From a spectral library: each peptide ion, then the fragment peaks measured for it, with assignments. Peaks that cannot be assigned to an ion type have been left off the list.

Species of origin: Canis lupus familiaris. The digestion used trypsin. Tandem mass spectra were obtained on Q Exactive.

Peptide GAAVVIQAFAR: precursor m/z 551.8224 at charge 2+
84.045 8 [immonium Q-NH3]
86.097 100 [immonium L/I]
101.071 9 [a2]
120.081 23 [immonium F]
129.066 7 [b2]
175.119 16 [y1]
200.102 12 [b3]
242.149 6 [internal AAV]
271.176 5 [a4]
299.171 9 [b4]
464.260 4 [y4]
592.316 6 [y5]
705.403 13 [y6]
804.472 13 [y7]
ID confidence: 0.99

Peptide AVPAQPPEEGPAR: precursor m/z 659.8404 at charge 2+
101.071 23 [immonium Q]
141.102 12 [internal PA-CO]
169.097 23 [internal PA]
175.119 7 [y1]
297.155 55 [internal PAQ]
343.206 4 [y3]
378.186 11 [y7^2]
400.229 16 [y4]
426.715 24 [y8^2]
481.735 15 [y9-H2O^2]
574.791 7 [y11^2]
755.360 18 [y7]
852.418 100 [y8]
963.443 6 [y9-NH3]
980.461 7 [y9]
1051.511 8 [y10]
1148.565 10 [y11]
ID confidence: 0.99

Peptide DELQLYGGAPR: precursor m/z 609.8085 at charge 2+
86.096 80 [immonium L/I]
88.039 8 [a1]
101.071 12 [immonium Q]
102.055 5 [immonium E]
136.075 17 [immonium Y]
175.118 15 [y1]
214.154 6 [internal LQ-CO]
217.081 49 [a2]
242.149 44 [internal LQ]
245.075 100 [b2]
255.144 32 [y2-NH3]
272.171 18 [y2]
340.148 6 [b3-H2O]
358.159 25 [b3]
400.230 11 [y4]
457.250 67 [y5]
486.217 11 [b4]
620.312 91 [y6]
733.396 78 [y7]
844.428 12 [y8-NH3]
861.453 37 [y8]
974.536 11 [y9]
ID confidence: 0.99